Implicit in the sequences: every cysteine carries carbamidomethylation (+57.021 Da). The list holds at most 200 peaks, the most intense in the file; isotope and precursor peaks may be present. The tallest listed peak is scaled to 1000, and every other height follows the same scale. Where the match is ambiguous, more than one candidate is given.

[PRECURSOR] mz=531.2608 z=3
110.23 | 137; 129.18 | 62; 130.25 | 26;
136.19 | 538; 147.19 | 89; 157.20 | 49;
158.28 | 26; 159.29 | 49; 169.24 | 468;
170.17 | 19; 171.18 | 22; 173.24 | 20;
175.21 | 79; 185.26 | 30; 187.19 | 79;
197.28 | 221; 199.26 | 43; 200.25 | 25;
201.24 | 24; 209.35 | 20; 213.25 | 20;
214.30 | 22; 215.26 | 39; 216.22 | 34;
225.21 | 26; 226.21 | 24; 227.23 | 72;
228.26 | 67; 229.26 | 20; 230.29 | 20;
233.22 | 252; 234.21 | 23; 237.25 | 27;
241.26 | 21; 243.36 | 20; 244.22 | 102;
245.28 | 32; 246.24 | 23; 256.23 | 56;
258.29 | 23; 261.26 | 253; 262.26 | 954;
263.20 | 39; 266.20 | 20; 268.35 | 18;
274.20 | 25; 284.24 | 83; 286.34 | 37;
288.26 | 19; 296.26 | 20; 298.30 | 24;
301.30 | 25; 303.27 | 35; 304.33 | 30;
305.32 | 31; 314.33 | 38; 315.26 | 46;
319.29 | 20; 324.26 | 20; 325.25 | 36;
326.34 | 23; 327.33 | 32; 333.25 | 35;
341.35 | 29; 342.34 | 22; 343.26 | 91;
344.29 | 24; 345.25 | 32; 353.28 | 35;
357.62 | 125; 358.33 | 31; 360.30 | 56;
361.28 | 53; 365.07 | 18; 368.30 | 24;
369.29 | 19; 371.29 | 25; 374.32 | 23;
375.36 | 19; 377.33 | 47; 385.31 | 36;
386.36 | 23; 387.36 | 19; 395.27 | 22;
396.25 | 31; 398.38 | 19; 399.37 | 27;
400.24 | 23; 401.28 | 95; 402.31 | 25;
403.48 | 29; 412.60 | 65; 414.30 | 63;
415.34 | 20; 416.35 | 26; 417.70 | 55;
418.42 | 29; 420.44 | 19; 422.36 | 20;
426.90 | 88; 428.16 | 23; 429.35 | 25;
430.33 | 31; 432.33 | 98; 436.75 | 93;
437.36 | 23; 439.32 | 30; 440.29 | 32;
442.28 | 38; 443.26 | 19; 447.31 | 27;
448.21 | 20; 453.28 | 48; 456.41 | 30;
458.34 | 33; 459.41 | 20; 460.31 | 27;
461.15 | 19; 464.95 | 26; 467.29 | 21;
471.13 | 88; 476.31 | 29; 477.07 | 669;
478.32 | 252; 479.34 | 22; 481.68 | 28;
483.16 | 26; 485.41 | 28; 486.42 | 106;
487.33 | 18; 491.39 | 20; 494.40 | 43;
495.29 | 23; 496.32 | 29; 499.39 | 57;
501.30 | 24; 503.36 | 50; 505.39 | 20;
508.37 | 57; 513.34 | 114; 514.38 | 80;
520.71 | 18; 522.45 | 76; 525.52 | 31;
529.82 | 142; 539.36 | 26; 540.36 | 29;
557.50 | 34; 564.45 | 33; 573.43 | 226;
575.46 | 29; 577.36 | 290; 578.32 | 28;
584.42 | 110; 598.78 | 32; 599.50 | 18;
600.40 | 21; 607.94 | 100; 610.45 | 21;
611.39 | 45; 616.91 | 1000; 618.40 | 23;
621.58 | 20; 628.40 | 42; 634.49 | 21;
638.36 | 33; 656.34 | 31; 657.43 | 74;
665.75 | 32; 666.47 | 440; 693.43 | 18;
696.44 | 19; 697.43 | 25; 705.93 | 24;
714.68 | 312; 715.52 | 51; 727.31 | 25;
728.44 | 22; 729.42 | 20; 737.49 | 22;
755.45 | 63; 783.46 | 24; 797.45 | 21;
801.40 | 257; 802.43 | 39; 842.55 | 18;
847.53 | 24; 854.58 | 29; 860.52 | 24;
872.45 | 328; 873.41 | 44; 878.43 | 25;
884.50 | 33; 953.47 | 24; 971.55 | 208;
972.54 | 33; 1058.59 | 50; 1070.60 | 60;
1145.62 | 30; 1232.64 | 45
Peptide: YPVSSSVASHVTDSR (99%)
Modified residues: none | Formula: C67H106N20O25 | Calculated mass: 1590.7638 Da | Error: -2.0 ppm | Explained intensity: 53% | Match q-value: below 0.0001 | Observed mass: 1590.761 Da | Residues the ladder does not order: none
Peak annotations:
- 110.23: imm H
- 136.19: imm Y
- 175.21: y1
- 233.22: a2
- 244.22: y2-H2O
- 261.26: b2
- 262.26: y2
- 343.26: b3-NH3
- 360.30: b3
- 377.33: y3
- 401.28: y7 2+
- 436.75: y8 2+
- 447.31: b4
- 477.07: y14 3+
- 478.32: y4
- 479.34: y4 M+1
- 486.42: y9 2+
- 573.43: y11 2+
- 577.36: y5
- 578.32: y5 M+1
- 607.94: y12-H2O 2+
- 616.91: y12 2+
- 666.47: y13 2+
- 714.68: y14 2+
- 801.40: y7
- 802.43: y7 M+1
- 872.45: y8
- 873.41: y8 M+1
- 878.43: b9
- 971.55: y9
- 972.54: y9 M+1
- 1058.59: y10
- 1145.62: y11
- 1232.64: y12

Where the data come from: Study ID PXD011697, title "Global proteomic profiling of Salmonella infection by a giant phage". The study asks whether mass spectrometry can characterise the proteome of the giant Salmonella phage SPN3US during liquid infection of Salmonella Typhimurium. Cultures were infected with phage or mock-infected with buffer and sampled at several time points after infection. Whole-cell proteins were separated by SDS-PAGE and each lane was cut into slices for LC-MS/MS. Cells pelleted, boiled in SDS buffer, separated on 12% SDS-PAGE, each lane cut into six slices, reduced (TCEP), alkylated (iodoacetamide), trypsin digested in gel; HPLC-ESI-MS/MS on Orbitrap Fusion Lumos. Protease for the digest: trypsin. Acquisition was done on Orbitrap Fusion Lumos. MS2 resolution: low (0.5 m/z tolerance).